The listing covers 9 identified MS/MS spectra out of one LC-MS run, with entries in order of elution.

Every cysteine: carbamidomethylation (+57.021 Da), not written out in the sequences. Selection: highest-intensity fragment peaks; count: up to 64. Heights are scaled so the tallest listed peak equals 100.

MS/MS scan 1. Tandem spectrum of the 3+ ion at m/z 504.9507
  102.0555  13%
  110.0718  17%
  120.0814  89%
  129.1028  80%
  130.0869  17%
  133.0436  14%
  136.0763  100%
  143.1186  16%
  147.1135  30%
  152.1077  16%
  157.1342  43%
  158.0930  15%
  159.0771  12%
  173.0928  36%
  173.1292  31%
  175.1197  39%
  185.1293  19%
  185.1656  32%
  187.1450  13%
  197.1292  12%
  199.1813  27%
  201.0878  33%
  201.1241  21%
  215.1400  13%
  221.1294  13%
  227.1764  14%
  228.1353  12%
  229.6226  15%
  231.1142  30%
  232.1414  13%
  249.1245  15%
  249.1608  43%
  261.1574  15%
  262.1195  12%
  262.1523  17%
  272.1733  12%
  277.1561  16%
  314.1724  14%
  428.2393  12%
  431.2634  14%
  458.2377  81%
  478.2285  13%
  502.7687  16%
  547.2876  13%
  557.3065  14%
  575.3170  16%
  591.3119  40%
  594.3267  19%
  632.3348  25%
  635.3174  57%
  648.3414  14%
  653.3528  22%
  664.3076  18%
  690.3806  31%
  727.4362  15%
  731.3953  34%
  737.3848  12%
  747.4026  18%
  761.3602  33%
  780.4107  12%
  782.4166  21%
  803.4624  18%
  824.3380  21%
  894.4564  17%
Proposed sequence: KIVSEGLTQVPEGR
Estimated confidence: 90%
Peaks accounted for: 175.1197 is y1, 232.1414 is y2, 458.2377 is y4, 229.6226 is y4^2+, 557.3065 is y5, 727.4362 is b7, 158.0930 is y1-NH3, 102.0555 is immonium E

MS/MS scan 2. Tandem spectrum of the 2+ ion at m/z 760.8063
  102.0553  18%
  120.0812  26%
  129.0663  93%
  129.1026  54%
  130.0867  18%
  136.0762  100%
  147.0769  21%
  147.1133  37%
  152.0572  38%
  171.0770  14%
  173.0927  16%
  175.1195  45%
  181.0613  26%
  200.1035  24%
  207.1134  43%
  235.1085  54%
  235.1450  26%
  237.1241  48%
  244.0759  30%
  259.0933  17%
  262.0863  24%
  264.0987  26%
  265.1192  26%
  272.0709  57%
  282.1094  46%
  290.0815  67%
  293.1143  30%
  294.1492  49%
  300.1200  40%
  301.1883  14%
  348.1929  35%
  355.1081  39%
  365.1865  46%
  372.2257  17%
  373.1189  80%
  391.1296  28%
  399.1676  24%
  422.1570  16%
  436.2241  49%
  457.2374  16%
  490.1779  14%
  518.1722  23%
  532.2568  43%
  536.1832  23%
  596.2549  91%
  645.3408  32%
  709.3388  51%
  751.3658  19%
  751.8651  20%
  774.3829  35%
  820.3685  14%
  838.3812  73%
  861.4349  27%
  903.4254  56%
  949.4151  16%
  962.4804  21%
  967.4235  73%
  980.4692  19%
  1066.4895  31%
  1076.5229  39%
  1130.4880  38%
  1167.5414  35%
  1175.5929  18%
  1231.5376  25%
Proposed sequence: ECTYEEICAAM[Oxidation]K
Estimated confidence: 99%
Peaks accounted for: 147.1133 is y1, 294.1492 is y2, 365.1865 is y3, 436.2241 is y4, 596.2549 is y5, 709.3388 is y6, 838.3812 is y7, 967.4235 is y8, 1130.4880 is y9, 1231.5376 is y10, 290.0815 is b2, 391.1296 is b3, 129.1026 is y1-H2O, 130.0867 is y1-NH3, 301.1883 is y3-CH4SO, 372.2257 is y4-CH4SO, 532.2568 is y5-CH4SO, 645.3408 is y6-CH4SO, 774.3829 is y7-CH4SO, 820.3685 is y7-H2O, 903.4254 is y8-CH4SO, 949.4151 is y8-H2O, 1066.4895 is y9-CH4SO, 1167.5414 is y10-CH4SO, 272.0709 is b2-H2O, 373.1189 is b3-H2O, 536.1832 is b4-H2O, 102.0553 is a1, 262.0863 is a2, 237.1241 is int TY-CO, 259.0933 is int EE, 265.1192 is int TY, 293.1143 is int YE, 422.1570 is int YEE, 136.0762 is immonium Y

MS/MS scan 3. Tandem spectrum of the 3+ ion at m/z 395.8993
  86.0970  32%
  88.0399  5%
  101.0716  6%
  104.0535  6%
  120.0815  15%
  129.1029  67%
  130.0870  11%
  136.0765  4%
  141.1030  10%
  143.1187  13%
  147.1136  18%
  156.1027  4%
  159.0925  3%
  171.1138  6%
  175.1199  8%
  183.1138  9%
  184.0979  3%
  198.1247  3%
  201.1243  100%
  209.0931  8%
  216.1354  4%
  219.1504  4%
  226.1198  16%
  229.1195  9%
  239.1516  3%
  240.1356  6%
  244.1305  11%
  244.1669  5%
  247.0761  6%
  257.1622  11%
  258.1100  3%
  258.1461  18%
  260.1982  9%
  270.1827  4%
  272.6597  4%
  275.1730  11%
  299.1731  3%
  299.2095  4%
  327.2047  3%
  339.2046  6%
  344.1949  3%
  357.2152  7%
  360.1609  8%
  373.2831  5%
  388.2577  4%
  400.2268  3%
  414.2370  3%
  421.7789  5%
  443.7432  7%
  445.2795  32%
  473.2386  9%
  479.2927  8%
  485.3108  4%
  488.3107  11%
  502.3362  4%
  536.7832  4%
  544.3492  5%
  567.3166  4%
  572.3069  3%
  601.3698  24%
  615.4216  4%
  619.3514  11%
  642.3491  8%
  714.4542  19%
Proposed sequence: DLDKLGVGLQK
Estimated confidence: 99%
Peaks accounted for: 147.1136 is y1, 275.1730 is y2, 388.2577 is y3, 445.2795 is y4, 544.3492 is y5, 601.3698 is y6, 714.4542 is y7, 421.7789 is y8^2+, 479.2927 is y9^2+, 229.1195 is b2, 642.3491 is b6, 129.1029 is y1-H2O, 130.0870 is y1-NH3, 257.1622 is y2-H2O, 258.1461 is y2-NH3, 567.3166 is b5-H2O, 88.0399 is a1, 201.1243 is a2, 143.1187 is int LG-CO, 171.1138 is int LG, 216.1354 is int DK-CO, 244.1305 is int DK, 270.1827 is int LGV, 299.1731 is int GLQ, 299.2095 is int KLG, 327.2047 is int LGVG, 357.2152 is int LDK, 414.2370 is int DKLG, 86.0970 is immonium L/I, 101.0716 is immonium Q

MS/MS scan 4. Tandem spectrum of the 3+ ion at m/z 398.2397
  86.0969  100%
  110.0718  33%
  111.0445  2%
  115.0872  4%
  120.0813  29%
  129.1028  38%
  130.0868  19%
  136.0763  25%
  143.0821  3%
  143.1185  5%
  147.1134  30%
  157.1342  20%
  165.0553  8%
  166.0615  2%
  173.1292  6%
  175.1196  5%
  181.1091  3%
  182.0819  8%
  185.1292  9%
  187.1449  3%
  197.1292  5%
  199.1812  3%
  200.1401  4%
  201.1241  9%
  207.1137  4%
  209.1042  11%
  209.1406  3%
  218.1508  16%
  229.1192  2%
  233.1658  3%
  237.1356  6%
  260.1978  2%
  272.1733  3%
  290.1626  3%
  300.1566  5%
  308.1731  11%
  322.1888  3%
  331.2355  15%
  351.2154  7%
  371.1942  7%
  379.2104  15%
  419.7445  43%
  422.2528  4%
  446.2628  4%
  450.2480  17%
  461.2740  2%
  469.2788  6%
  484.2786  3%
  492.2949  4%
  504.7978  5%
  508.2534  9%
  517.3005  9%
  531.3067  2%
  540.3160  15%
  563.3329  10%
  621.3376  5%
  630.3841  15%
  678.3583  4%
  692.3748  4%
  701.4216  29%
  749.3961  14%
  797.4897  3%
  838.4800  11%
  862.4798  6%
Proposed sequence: IAAVHAIADLAK
Estimated confidence: 99%
Peaks accounted for: 147.1134 is y1, 218.1508 is y2, 331.2355 is y3, 446.2628 is y4, 517.3005 is y5, 630.3841 is y6, 701.4216 is y7, 351.2154 is y7^2+, 838.4800 is y8, 419.7445 is y8^2+, 469.2788 is y9^2+, 504.7978 is y10^2+, 540.3160 is y11^2+, 185.1292 is b2, 492.2949 is b5, 563.3329 is b6, 862.4798 is b9, 129.1028 is y1-H2O, 130.0868 is y1-NH3, 200.1401 is y2-H2O, 201.1241 is y2-NH3, 531.3067 is y11-H2O^2+, 157.1342 is a2, 115.0872 is int AA-CO, 143.0821 is int AA, 181.1091 is int HA-CO, 209.1042 is int HA, 209.1406 is int VH-CO, 229.1192 is int DL, 237.1356 is int VH, 300.1566 is int IAD, 308.1731 is int AVH, 322.1888 is int HAI, 371.1942 is int AIAD, 379.2104 is int AAVH, 86.0969 is immonium L/I, 110.0718 is immonium H

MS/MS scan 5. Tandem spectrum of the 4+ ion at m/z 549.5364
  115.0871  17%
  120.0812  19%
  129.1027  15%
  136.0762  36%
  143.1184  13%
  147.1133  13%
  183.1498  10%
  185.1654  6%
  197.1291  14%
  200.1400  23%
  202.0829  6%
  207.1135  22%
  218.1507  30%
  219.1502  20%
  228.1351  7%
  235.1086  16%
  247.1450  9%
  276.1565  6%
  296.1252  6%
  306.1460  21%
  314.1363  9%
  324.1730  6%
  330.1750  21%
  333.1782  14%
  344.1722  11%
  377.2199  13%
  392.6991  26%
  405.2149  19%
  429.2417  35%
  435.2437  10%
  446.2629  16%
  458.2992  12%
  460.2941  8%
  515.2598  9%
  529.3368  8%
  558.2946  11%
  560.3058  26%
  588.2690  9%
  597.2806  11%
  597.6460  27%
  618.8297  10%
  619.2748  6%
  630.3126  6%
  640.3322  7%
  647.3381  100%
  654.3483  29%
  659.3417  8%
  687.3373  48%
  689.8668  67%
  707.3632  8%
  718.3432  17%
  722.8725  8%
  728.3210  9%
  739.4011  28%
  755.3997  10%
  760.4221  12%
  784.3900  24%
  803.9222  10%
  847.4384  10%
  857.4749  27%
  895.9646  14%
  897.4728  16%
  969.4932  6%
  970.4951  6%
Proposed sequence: YAAVPSEVAADEAKKEFIEK
Estimated confidence: 99%
Peaks accounted for: 147.1133 is y1, 276.1565 is y2, 333.1782 is y5^2+, 618.8297 is y10^2+, 654.3483 is y11^2+, 689.8668 is y12^2+, 739.4011 is y13^2+, 803.9222 is y14^2+, 847.4384 is y15^2+, 895.9646 is y16^2+, 597.6460 is y16^3+, 235.1086 is b2, 306.1460 is b3, 405.2149 is b4, 718.3432 is b7, 129.1027 is y1-H2O, 647.3381 is y5-H2O, 324.1730 is y5-H2O^2+, 207.1135 is a2, 377.2199 is a4, 197.1291 is int VP, 200.1400 is int AK, 296.1252 is int PSE-H2O, 314.1363 is int PSE, 120.0812 is immonium F, 136.0762 is immonium Y

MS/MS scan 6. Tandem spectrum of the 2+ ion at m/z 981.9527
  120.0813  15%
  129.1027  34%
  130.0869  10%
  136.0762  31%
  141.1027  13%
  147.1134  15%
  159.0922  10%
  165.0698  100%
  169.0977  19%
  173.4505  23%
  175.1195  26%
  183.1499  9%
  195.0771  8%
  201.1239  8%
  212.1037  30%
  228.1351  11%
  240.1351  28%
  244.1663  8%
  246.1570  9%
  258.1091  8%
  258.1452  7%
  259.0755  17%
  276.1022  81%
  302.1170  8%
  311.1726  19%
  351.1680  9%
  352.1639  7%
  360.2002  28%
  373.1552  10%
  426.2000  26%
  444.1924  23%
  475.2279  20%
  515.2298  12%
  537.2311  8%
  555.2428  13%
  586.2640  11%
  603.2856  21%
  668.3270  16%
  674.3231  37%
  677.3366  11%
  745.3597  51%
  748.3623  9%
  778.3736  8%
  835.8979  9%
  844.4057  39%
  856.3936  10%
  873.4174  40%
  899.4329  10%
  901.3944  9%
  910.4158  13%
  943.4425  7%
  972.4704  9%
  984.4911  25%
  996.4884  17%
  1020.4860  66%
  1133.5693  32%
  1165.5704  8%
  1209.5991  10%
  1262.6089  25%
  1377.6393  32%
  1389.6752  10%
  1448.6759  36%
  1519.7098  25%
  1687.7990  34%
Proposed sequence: M[Oxidation]QPAAADELFQAAQDNAR
Estimated confidence: 99%
Peaks accounted for: 175.1195 is y1, 246.1570 is y2, 360.2002 is y3, 475.2279 is y4, 603.2856 is y5, 674.3231 is y6, 745.3597 is y7, 873.4174 is y8, 1020.4860 is y9, 1133.5693 is y10, 1262.6089 is y11, 1377.6393 is y12, 1448.6759 is y13, 1519.7098 is y14, 1687.7990 is y16, 844.4057 is y16^2+, 276.1022 is b2, 373.1552 is b3, 444.1924 is b4, 515.2298 is b5, 586.2640 is b6, 856.3936 is y8-NH3, 835.8979 is y16-NH3^2+, 899.4329 is y17-H2O^2+, 212.1037 is b2-CH4SO, 259.0755 is b2-NH3, 141.1027 is int PA-CO, 169.0977 is int PA, 240.1351 is int PAA, 258.1091 is int AAD, 311.1726 is int PAAA, 426.2000 is int PAAAD, 555.2428 is int PAAADE, 120.0813 is immonium F

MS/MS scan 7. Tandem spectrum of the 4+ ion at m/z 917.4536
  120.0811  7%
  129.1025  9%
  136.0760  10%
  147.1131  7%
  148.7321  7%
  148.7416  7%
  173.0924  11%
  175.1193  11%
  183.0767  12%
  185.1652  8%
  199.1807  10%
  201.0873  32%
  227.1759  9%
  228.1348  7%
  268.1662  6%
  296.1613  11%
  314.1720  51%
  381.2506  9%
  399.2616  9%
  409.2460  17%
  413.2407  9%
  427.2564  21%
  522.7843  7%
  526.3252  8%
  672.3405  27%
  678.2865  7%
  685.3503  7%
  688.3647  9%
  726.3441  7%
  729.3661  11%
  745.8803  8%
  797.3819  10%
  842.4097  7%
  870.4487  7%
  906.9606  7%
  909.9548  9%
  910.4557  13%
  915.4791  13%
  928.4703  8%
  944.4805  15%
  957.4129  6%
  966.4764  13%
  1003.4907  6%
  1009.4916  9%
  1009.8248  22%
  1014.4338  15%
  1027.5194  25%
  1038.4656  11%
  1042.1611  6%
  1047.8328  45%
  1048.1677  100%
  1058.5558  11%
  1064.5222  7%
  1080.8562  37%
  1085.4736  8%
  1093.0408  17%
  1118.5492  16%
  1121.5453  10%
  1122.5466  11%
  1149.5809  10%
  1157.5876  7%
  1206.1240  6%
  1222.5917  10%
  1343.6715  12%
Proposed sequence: EALLVDEDQNELIMPKDEQIPSDSFHKGDVVR
Estimated confidence: 90%
Peaks accounted for: 175.1193 is y1, 522.7843 is y9^2+, 1343.6715 is y12, 672.3405 is y12^2+, 1027.5194 is y18^2+, 685.3503 is y18^3+, 1093.0408 is y19^2+, 1149.5809 is y20^2+, 1206.1240 is y21^2+, 966.4764 is y25^3+, 1009.4916 is y26^3+, 1047.8328 is y27^3+, 1080.8562 is y28^3+, 1118.5492 is y29^3+, 201.0873 is b2, 314.1720 is b3, 427.2564 is b4, 526.3252 is b5, 183.0767 is b2-H2O, 296.1613 is b3-H2O, 409.2460 is b4-H2O, 173.0924 is a2, 399.2616 is a4, 199.1807 is int LL-CO, 227.1759 is int LL, 120.0811 is immonium F, 1009.8248 is y26^3+ M+1, 1048.1677 is y27^3+ M+1

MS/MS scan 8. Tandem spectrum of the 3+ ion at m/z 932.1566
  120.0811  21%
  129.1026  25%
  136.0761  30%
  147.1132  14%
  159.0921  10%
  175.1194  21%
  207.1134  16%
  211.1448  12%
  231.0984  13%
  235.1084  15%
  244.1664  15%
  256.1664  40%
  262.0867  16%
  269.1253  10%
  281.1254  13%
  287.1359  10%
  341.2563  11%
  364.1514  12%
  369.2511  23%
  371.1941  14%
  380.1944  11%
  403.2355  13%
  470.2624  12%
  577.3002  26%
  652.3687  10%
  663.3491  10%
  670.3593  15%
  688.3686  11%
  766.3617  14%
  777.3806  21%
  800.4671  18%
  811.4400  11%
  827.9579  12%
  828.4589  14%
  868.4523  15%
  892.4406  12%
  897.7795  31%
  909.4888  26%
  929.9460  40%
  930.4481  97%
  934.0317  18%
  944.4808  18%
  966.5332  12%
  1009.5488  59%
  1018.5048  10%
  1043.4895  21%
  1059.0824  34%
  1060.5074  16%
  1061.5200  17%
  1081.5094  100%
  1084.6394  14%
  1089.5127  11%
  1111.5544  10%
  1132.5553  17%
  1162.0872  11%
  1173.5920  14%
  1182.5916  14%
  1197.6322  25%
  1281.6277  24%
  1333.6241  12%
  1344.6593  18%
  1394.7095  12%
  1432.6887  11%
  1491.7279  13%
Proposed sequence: AYEADKVSIYGGIVAMNRPLTAEVAR
Estimated confidence: 90%
Peaks accounted for: 175.1194 is y1, 827.9579 is y16^2+, 909.4888 is y17^2+, 1009.5488 is y19^2+, 1059.0824 is y20^2+, 235.1084 is b2, 364.1514 is b3, 777.3806 is b7, 207.1134 is a2, 371.1941 is int AEVA, 136.0761 is immonium Y, 828.4589 is y16^2+ M+1

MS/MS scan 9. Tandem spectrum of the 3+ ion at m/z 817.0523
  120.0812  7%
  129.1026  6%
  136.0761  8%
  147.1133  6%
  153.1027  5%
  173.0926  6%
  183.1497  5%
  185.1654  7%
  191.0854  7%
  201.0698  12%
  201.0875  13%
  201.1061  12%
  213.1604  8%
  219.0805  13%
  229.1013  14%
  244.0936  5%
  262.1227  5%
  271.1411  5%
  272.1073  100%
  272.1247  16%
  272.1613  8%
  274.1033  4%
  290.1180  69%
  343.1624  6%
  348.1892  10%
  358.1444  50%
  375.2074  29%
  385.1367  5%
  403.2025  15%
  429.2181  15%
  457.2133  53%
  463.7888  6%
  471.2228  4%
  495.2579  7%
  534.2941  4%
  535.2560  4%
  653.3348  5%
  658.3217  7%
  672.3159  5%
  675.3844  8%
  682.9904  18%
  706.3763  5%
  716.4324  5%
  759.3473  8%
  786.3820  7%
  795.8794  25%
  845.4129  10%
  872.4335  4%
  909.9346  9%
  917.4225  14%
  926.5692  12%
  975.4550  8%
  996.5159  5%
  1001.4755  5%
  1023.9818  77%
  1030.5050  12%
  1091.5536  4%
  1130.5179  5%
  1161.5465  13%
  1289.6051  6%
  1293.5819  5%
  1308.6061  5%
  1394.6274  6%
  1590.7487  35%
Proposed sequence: MSALPMEVPVTYEEISHCIDK
Estimated confidence: 99%
Peaks accounted for: 147.1133 is y1, 535.2560 is y4, 672.3159 is y5, 759.3473 is y6, 872.4335 is y7, 1001.4755 is y8, 1130.5179 is y9, 1293.5819 is y10, 1394.6274 is y11, 1590.7487 is y13, 795.8794 is y13^2+, 845.4129 is y14^2+, 909.9346 is y15^2+, 975.4550 is y16^2+, 1023.9818 is y17^2+, 219.0805 is b2, 290.1180 is b3, 403.2025 is b4, 129.1026 is y1-H2O, 201.0698 is b2-H2O, 272.1073 is b3-H2O, 191.0854 is a2, 262.1227 is a3, 375.2074 is a4, 201.1061 is int PM-CO, 229.1013 is int PM, 272.1613 is int SAL, 358.1444 is int PME, 457.2133 is int PMEV, 653.3348 is int PMEVPV, 136.0761 is immonium Y

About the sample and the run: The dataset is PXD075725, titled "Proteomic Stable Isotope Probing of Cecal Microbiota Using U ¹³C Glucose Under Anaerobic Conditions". Conditions of this sample: organism: mouse cecal microbiota; treatment: 100% U-13C glucose labelling; medium: deoxygenated M9 medium with 0.3 g/L sodium thioglycolate; setting: anaerobic incubation. The digest was prepared with trypsin. MS/MS on Orbitrap Fusion Lumos, fragmentation by HCD.